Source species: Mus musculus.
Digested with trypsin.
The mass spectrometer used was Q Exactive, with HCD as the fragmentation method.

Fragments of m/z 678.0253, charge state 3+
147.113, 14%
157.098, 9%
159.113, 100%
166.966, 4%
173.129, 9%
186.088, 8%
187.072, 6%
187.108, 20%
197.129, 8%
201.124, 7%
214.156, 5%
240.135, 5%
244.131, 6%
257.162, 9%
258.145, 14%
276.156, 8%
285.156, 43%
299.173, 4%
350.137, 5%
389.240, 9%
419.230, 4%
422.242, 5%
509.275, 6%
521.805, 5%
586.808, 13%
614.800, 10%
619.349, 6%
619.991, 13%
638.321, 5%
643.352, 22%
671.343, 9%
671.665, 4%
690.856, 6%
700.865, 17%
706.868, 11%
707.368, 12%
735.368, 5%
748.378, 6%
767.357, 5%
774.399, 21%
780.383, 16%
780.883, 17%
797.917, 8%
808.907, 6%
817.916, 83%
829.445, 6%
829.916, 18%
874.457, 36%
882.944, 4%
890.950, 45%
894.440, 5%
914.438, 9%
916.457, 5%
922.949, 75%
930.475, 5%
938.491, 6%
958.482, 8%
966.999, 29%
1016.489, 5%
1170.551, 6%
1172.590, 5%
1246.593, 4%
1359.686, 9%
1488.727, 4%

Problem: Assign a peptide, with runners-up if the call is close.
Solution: VGQISFDLPRQGDMVLEK
Estimated probability: 0.99

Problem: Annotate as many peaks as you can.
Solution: y1 +K (147.113); y2 +E (276.156); y3 +L (389.240); y5 +MV (619.349); y10²⁺ (586.808); y11²⁺ +L (643.352); y12²⁺ +D (700.865); y13²⁺ +F (774.399); y14²⁺ +S (817.916); y15²⁺ +I (874.457); y16²⁺ +Q (938.491); y17²⁺ +G (966.999); b2 +VG (157.098); b3 +Q (285.156); b13²⁺ (707.368); y2-H2O (258.145); y14-H2O²⁺ (808.907); y17-NH3²⁺ (958.482); a3 (257.162); IS-CO internal (173.129); GQ internal (186.088); IS internal (201.124); GQI internal (299.173); SFD internal (350.137)

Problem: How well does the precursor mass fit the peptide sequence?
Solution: That is an error of +4.0 ppm, since the calculated m/z is 678.0226.